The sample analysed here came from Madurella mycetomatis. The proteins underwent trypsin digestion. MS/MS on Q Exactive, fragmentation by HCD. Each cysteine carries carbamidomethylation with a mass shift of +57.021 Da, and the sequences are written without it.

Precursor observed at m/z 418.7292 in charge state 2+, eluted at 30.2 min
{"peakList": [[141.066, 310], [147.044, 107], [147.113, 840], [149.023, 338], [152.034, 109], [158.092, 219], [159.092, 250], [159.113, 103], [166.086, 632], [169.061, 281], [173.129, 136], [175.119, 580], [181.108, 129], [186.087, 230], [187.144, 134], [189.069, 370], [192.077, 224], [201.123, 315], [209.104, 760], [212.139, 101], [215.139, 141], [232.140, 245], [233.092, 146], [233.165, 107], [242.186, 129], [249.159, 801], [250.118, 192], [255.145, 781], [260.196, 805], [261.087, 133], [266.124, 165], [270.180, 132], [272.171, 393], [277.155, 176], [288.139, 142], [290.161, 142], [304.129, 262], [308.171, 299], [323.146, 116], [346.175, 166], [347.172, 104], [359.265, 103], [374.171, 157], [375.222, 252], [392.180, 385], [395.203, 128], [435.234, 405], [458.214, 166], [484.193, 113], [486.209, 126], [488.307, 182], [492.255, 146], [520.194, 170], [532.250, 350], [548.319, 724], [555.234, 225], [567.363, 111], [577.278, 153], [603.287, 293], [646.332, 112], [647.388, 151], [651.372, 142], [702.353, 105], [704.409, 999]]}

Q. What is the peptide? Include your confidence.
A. ANYLDIK (98%)

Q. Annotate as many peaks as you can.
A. 147.11 y1, 158.09 a2, 169.06 b2-NH3, 186.09 b2, 242.19 y2-H2O, 260.20 y2, 375.22 y3, 488.31 y4, 651.37 y5